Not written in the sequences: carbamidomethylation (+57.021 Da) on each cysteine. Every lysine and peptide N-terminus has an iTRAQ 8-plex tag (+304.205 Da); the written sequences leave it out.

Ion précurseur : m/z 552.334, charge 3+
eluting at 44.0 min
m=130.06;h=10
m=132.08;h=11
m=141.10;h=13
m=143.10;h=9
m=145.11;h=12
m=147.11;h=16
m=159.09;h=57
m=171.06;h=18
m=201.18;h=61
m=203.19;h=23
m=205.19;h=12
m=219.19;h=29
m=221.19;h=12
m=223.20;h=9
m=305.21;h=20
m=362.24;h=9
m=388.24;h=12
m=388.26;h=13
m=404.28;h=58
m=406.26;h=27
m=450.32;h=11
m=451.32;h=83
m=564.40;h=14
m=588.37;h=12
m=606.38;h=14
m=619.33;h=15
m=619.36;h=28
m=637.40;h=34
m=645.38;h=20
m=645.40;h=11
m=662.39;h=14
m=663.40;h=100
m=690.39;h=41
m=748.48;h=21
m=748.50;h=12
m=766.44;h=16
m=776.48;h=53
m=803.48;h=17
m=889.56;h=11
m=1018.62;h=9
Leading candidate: TLSGLLEWK
Posterior probability: 99%
Elemental formula: C63[13C]14H127N17[15N]2O20
Monoisotopic mass: 1653.9915 Da
Cleavages seen: 7 of 8
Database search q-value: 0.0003
Protein match: Heterogeneous nuclear ribonucleoprotein L-like (Hnrnpll, Q921F4)
Position in protein: 545-553
Protein's organism: Mus musculus
Observed mass: 1653.980 Da
Peak labels: 663.40 (b4+), 451.32 (y1+), 159.09 (Imm-W), 776.48 (b5+), 637.40 (y2+), 406.26 (b1+), 645.38 (b4-H2O+), 305.21 (whole tag), 766.44 (y3+), 606.38 (b3+), 588.37 (b3-H2O+), 889.56 (b6+), 1018.62 (b7+)

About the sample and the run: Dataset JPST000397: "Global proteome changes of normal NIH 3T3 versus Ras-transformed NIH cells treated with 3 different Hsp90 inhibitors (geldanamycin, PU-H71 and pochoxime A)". Taxon: Mus musculus. Conditions of this sample: material: cultured fibroblast cells; time: 24 h treatment; medium: DMEM with 10% fetal bovine serum; mixed in run: normal NIH-3T3 and Ras-transformed NIH-3T3 cells treated with vehicle (DMSO), geldanamycin, PU-H71 or pochoxime A. The proteins were cleaved with trypsin. Instrument | TripleTOF 5600.